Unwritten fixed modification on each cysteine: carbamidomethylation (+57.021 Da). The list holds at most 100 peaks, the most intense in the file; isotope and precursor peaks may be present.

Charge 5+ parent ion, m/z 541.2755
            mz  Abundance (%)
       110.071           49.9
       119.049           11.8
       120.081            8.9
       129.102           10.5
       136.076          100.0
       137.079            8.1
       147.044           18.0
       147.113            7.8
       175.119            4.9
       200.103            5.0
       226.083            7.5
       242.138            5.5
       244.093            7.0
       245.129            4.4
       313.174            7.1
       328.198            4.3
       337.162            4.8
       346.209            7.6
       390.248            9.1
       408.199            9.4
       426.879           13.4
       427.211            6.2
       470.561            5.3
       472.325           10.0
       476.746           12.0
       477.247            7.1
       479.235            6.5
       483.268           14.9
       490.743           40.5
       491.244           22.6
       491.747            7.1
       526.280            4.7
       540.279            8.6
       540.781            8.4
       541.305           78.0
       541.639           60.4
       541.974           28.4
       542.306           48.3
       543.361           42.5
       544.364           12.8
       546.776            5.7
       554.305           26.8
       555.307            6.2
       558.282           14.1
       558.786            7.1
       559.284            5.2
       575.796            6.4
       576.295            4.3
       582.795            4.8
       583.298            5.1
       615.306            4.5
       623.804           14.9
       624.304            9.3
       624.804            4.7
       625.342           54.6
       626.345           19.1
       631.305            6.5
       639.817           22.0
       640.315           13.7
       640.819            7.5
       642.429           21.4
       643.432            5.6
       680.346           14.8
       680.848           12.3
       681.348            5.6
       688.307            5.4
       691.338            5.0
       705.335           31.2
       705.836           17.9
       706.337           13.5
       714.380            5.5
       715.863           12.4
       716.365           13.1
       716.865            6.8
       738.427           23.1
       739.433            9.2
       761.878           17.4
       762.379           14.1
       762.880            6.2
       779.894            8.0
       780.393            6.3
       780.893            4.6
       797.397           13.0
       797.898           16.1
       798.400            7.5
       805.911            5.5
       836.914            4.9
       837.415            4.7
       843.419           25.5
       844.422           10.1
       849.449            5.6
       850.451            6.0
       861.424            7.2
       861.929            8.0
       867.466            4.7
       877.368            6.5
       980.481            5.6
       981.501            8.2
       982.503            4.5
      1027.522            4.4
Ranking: {"YGSLHEVQIHNMLAQNELAAHQAK": "99%"}
Precursor mass error: +0.6 ppm
Backbone bonds with an ion: 14 of 23
Organism: Dehalobacter restrictus
Neutral mass: 2701.341 Da
Peak annotations: 136.076 imm Y, 625.342 y6+, 110.071 imm H, 705.335 b12++, 554.305 y5+, 738.427 y7+, 639.817 b11++, 626.345 y6+ isotope, 705.836 b12++ isotope, 761.878 b13++, 797.898 b14++ isotope, 483.268 y4+, 762.379 b13++ isotope, 640.315 b11++ isotope, 706.337 b12++ 2nd isotope, 426.879 b11+++, 797.397 b14++, 129.102 y1-H2O+, 408.199 int AAHQ, 739.433 y7+ isotope, 137.079 imm Y isotope, 861.929 b15++ isotope, 147.113 y1+, 346.209 y3+, 798.400 b14++ 2nd isotope, 226.083 int NE-H2O, 640.819 b11++ 2nd isotope, 861.424 b15++, 313.174 y6++, 244.093 int NE, 631.305 b11-NH3++, 555.307 y5+ isotope, 762.880 b13++ 2nd isotope, 427.211 b11+++ isotope, 546.776 y10-NH3++, 242.138 y4++, 470.561 b12+++, 583.298 b10++ isotope, 200.103 int AQ, 582.795 b10++, 337.162 int AHQ, 867.466 y8+, 1027.522 b9+, 328.198 y3-H2O+
Further peaks fit a co-eluting peptide: LSREEVEHVALLAR (3+, m/z 541.31): 175.119 y1+, 472.325 y4+, 543.361 y5+, 615.306 b5+, 642.429 y6+, 714.380 b6+, 843.419 b7+, 980.481 b8+

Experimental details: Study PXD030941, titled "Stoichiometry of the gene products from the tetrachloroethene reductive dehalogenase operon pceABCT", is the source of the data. Sampled organism(s): Dehalobacter restrictus. Peptides were produced with trypsin as the protease. The instrument in this experiment was Orbitrap Exploris 480; ions were fragmented by HCD.